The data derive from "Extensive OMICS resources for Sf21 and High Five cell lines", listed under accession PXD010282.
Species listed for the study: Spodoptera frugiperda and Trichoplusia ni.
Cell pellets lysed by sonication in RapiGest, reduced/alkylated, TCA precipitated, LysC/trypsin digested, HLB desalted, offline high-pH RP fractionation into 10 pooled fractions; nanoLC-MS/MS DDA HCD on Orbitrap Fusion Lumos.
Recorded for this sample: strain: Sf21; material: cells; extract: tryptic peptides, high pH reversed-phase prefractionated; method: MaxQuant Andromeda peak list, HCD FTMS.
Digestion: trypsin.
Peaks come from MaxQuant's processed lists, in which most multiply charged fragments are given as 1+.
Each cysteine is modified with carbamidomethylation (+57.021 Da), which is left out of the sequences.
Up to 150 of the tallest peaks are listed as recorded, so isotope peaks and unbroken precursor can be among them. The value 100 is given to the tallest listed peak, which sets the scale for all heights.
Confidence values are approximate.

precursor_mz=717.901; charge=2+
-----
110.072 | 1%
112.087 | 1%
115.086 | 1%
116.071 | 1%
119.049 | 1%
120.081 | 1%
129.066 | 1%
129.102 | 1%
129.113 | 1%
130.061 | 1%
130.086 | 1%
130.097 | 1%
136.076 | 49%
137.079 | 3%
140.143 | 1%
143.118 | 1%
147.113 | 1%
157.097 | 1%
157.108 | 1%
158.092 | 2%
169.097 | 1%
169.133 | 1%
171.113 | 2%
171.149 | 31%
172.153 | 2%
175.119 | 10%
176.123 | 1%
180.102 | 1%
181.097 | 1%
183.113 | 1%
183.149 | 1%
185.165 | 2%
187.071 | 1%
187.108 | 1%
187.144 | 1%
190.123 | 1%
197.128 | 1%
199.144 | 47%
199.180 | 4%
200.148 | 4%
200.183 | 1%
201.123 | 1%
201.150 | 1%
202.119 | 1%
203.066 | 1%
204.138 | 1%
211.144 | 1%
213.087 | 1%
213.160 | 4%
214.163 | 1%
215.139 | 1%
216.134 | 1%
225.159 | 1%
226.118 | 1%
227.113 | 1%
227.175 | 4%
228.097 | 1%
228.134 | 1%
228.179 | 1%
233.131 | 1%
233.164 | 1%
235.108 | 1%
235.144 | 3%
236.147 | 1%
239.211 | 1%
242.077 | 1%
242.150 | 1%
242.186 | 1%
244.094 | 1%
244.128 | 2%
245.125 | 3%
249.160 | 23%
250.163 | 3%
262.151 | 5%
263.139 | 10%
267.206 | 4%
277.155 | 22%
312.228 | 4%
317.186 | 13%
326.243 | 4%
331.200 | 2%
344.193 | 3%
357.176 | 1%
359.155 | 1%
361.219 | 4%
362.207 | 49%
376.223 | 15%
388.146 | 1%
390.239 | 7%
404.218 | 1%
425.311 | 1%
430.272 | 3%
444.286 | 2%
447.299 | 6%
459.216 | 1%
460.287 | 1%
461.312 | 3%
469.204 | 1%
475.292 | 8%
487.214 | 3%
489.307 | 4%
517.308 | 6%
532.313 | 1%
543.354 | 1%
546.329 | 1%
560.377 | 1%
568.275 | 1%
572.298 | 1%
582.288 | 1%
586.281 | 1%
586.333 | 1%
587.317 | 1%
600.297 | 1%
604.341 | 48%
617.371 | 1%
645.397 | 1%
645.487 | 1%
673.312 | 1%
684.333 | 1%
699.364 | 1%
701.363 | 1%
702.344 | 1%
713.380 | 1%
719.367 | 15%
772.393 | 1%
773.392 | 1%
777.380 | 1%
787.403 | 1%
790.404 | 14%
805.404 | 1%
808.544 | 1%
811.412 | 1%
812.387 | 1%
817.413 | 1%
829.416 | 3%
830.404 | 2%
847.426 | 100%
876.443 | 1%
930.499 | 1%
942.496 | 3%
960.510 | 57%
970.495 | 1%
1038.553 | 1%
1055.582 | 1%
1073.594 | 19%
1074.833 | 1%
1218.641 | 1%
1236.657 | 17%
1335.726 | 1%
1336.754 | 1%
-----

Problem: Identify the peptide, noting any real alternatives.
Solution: VVYLLGADSGVVSR
Assignment confidence: 0.99

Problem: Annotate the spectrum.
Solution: 847.426 (y9), 960.510 (y10), 362.207 (b3), 136.076 (immonium Y), 604.341 (y6), 199.144 (b2), 171.149 (a2), 249.160 (internal-YL-CO), 277.155 (internal-YL), 1073.594 (y11), 1236.657 (y12), 376.223 (internal-VYL), 790.404 (y8), 175.119 (y1), 263.139 (internal-VY), 475.292 (b4), 390.239 (internal-YLL), 447.299 (a4), 517.308 (y5), 262.151 (y2), 361.219 (y3), 489.307 (internal-VYLL), 200.148 (b2 iso1), 227.175 (internal-LL), 199.180 (internal-LL-CO), 137.079 (immonium Y iso1), 344.193 (b3-H2O), 235.144 (internal-VY-CO), 942.496 (y10-H2O), 245.125 (y2-NH3), 829.416 (y9-H2O), 250.163 (internal-YL-CO iso1), 830.404 (y9-NH3), 172.153 (a2 iso1), 244.128 (internal-SGV), 171.113 (internal-LG), 158.092 (y1-NH3), 702.344 (y7-NH3), 359.155 (internal-DSGV), 357.176 (internal-LGAD), 1218.641 (y12-H2O), 460.287 (y4), 242.150 (internal-LGA), 112.087 (immonium R-NH3), 1055.582 (y11-H2O), 586.333 (y6-H2O), 129.102 (internal-GV-CO), 701.363 (y7-H2O), 587.317 (y6-NH3), 244.094 (internal-GAD), 157.108 (y1-H2O), 228.179 (internal-LL iso1), 176.123 (y1 iso1), 129.113 (immonium R), 187.108 (internal-VS), 200.183 (internal-LL-CO iso1), 1335.726 (y13), 143.118 (internal-LG-CO), 772.393 (y8-H2O), 236.147 (internal-VY-CO iso1), 129.066 (internal-GA), 157.097 (internal-GV), 203.066 (internal-DS), 226.118 (internal-SGV-H2O), 645.397 (b6), 187.071 (internal-AD), 169.097 (internal-VS-H2O), 201.150 (b2 iso2)

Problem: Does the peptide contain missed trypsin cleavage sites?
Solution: No missed cleavages.

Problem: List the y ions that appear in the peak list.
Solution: y1, y2, y3, y4, y5, y6, y8, y9, y10, y11, y12 and y13.

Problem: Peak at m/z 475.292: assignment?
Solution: m/z 475.292 is b4: the first 4 residues (VVYL), charge 1+.